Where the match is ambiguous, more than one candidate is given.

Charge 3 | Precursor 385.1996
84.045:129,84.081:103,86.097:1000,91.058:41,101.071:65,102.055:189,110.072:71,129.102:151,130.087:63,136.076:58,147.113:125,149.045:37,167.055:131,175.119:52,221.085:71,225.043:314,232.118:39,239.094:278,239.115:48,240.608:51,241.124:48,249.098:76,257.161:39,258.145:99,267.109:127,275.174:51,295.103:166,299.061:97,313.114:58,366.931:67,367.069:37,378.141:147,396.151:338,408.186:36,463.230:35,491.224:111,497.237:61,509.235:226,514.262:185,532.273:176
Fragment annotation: y1 +K = 147.113, y2 +Q = 275.174, y4 +EQ = 532.273, b2 +EH = 267.109, b3 +E = 396.151, b4 +L = 509.235, y1-H2O = 129.102, y1-NH3 = 130.087, y2-H2O = 257.161, y2-NH3 = 258.145, y4-H2O = 514.262, b2-H2O = 249.098, b3-H2O = 378.141, b4-H2O = 491.224, a1 = 102.055, a2 = 239.115, imm(E-H2O) = 84.045, imm(K-NH3) = 84.081, imm(L/I) = 86.097, imm(Q) = 101.071, imm(H) = 110.072
Leading candidate: EHELLEQQK
Probability: 99%
Mods: none
Molecular formula: C49H80N14O18
Calculated mass: 1152.5775 Da
Precursor error: -0.5 ppm
Matched intensity: 68%
Bond coverage: 6 of 8
Protein match: Splicing factor 3B subunit 2 (SF3B2, Q13435)
Position in protein: 174-182

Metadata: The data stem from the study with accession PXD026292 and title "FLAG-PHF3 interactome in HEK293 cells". Sample from Homo sapiens. The sample: strain: HEK293T; material: cells (anti-FLAG immunoprecipitate); treatment: empty vector control; time: 48 h after transfection; extract: glycine eluate, trypsin digest. Cleavage enzyme: trypsin. Instrument: Q Exactive; fragmentation: HCD.